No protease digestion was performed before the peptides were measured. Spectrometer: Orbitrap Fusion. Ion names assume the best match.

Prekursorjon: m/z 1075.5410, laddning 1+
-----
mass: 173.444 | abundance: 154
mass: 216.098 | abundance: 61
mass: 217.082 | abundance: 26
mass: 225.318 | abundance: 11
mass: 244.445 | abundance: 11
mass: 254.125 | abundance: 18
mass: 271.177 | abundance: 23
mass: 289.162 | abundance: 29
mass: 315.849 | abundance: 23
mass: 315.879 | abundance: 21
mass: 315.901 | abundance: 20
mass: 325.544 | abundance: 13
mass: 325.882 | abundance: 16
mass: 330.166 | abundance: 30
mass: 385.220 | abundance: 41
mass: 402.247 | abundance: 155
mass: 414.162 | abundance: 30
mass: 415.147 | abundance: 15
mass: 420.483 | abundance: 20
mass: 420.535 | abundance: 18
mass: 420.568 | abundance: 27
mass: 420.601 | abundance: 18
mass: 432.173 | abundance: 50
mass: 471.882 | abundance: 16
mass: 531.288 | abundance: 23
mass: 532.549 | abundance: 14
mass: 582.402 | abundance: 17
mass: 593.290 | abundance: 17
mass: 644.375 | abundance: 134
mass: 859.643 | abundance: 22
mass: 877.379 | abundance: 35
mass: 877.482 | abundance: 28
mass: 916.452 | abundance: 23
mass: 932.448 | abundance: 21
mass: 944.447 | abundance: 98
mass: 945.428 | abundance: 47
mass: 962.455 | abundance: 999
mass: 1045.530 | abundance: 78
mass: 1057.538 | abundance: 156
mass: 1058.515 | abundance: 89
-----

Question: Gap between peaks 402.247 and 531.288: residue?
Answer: Gap: 129.041 | Match: glutamate (E) | Residue mass: 129.043

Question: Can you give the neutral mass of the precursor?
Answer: 1074.534 Da, which is the difference m/z − 1.00728 multiplied by 1.

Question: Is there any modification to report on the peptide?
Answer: Nope.

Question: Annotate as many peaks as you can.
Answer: 402.247 -> y3; 531.288 -> y4; 644.375 -> y5; 216.098 -> b2; 432.173 -> b4; 944.447 -> b8; 414.162 -> b4-H2O; 415.147 -> b4-NH3; 916.452 -> a8; 1057.538 -> parent-H2O; 1058.515 -> parent-NH3; 330.166 -> int. SEL

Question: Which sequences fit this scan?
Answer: SQSELENRL (almost certain)

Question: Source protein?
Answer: Golgin subfamily A member 5 (GOLGA5, Q8TBA6), residues 583 to 591.

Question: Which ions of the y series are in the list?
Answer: y3, y4 and y5.

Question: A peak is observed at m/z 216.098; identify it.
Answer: You are looking at b2 at m/z 216.098, which corresponds to the first 2 residues (SQ), charge 1+.